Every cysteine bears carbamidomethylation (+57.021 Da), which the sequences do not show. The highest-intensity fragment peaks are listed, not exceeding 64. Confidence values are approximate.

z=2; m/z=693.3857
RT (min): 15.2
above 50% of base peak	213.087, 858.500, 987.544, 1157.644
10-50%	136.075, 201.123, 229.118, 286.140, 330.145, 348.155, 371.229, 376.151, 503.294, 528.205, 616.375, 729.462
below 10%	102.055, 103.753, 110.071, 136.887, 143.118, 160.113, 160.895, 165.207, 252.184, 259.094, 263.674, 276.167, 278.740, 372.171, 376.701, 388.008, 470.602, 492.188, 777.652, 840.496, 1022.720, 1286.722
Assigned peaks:
  276.167 y(2)+ +TR
  503.294 y(4)+ +NL
  616.375 y(5)+ +I
  729.462 y(6)+ +L
  858.500 y(7)+ +E
  987.544 y(8)+ +E
  1157.644 y(10)+ +GL
  229.118 b(2)+ +VE
  286.140 b(3)+ +G
  840.496 y(7)-H2O+
  201.123 a(2)+
  259.094 int EE
  102.055 Imm-E
Call: VEGLEELINLTR
Estimated confidence: very high, 99%
PTMs: none
Calculated monoisotopic mass: 1384.7562 Da
Precursor mass error: +0.5 ppm
Matched intensity: 60%
Backbone bonds with an ion: 8 of 11
Observed mass: 1384.757 Da
Order taken from the database: V1-E2, N9-L10, T11-R12

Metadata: The sample: material: cells. Peptides were generated by digestion with trypsin. Tandem mass spectra were obtained on Orbitrap Fusion Lumos.